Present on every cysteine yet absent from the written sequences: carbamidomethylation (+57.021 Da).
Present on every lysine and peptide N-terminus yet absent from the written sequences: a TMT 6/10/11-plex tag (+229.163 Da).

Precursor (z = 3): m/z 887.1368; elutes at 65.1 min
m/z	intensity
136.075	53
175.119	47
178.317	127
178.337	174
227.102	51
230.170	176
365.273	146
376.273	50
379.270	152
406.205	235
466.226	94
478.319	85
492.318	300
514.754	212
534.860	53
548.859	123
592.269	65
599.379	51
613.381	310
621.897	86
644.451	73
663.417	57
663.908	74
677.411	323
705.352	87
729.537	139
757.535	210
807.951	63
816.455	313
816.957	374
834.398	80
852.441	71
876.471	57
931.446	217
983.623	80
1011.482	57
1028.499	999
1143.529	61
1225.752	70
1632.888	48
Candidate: KGIPELEQYDPPELADSSGR
Estimated confidence: 0.99
Modifications: only the fixed ones | Elemental formula: C111[13C]8H189N27[15N]2O39 | Precursor mass error: -0.8 ppm | Backbone bonds with an ion: 14 of 19 | From protein: N-terminal kinase-like protein (SCYL1, Q96KG9) | Precursor neutral mass: 2658.389 Da | Stretches of unproven order: K1-G2, P4-E5, A15-D16, S17-G19
Matched peaks:
136.075	53	immonium Y
175.119	47	y1
178.317	127	unknown
178.337	174	unknown
227.102	51	int(PE)
230.170	176	cleaved tag
365.273	146	unknown
376.273	50	unknown
379.270	152	b3²⁺
406.205	235	y4
466.226	94	y9²⁺
478.319	85	unknown
492.318	300	b5²⁺
514.754	212	y10²⁺
534.860	53	unknown
548.859	123	b6²⁺
592.269	65	y6
599.379	51	unknown
613.381	310	b7²⁺
621.897	86	unknown
644.451	73	b2
663.417	57	unknown
663.908	74	unknown
677.411	323	b8²⁺
705.352	87	y7
729.537	139	a3
757.535	210	b3
807.951	63	unknown
816.455	313	b10²⁺
816.957	374	b10²⁺+i
834.398	80	y8
852.441	71	unknown
876.471	57	unknown
931.446	217	y9
983.623	80	b5
1011.482	57	y10-NH3
1028.499	999	y10
1143.529	61	y11
1225.752	70	b7
1632.888	48	unknown

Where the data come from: In terms of species, the sample is from Homo sapiens. Proteins extracted in 8 M urea, reduced, alkylated, trypsin digested 14 h, TMT sixplex labelled, pooled, desalted, HPLC fractionated; nano-LC-MS/MS on Orbitrap Fusion Lumos in data-dependent acquisition. Conditions of this sample: material: cultured cells. Peptides were generated by digestion with trypsin. Setup: Orbitrap Fusion Lumos, HCD.